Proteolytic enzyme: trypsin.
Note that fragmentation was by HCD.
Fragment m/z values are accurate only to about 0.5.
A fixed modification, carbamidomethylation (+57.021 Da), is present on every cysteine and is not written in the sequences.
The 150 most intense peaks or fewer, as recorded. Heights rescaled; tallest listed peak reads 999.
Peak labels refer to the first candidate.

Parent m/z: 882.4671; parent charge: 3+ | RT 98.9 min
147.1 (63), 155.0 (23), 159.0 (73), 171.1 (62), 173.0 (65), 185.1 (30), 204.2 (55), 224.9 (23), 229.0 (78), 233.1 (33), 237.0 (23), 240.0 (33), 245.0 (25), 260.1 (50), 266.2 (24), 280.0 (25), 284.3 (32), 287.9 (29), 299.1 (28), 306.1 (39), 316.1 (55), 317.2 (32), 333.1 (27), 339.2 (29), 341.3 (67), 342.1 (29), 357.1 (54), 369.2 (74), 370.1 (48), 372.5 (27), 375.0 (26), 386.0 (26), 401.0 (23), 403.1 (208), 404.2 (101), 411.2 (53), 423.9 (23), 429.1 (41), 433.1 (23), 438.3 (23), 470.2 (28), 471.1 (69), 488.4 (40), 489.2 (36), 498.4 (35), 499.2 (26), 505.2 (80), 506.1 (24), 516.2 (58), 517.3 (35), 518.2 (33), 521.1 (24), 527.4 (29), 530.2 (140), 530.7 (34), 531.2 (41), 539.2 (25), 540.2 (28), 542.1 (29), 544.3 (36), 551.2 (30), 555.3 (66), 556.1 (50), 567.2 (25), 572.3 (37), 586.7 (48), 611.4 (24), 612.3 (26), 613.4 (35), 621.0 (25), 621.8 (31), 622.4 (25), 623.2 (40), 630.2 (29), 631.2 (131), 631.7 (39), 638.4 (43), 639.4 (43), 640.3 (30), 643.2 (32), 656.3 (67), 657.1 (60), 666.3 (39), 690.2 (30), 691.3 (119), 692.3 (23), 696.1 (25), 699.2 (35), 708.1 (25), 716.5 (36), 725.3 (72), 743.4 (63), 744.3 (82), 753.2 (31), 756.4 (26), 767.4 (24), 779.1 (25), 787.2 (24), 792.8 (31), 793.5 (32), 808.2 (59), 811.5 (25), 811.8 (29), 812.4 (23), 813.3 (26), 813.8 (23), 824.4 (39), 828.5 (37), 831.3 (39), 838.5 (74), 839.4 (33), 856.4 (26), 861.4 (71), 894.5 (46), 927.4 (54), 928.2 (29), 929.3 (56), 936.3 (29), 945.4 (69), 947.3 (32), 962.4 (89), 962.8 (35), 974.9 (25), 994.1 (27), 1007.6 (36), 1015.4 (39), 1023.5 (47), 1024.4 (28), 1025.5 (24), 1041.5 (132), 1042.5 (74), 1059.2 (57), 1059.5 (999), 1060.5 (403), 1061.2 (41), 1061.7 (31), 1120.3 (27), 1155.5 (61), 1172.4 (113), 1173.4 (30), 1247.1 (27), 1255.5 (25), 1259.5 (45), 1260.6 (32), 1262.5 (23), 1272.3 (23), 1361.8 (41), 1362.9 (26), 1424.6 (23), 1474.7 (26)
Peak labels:
147.1	y1
204.2	y2
403.1	b3
404.2	y4
505.2	y5
506.1	y5 iso1
516.2	b4
530.2	y10++ or b9++
631.2	b5
691.3	y6
692.3	y6 iso1
744.3	b6
813.3	b7-H2O
831.3	b7
861.4	y8
927.4	b8-H2O
945.4	b8
962.4	y9
1041.5	y10-H2O or b9-H2O
1059.5	y10
1060.5	y10 iso1
1172.4	b10
1173.4	b10 iso1
1259.5	y12
1260.6	y12 iso1
Best candidate: (+43.01)-LDMLDLSNNLLTTVPTGLWTSLGK
Posterior probability: 0.85
Next best: none of these (0.15)
Mods: carbamylation on the N-terminus | Elemental formula: C117H193N29O38S | Calculated monoisotopic mass: 2644.3782 Da | Matched intensity: 41% | Bonds covered: 16 of 23 | Precursor neutral mass: 2644.379 Da | Order not fixed by the main ion series: L1-M3, N9-L10, L11-T12, T13-V14, G17-L18, S21-L22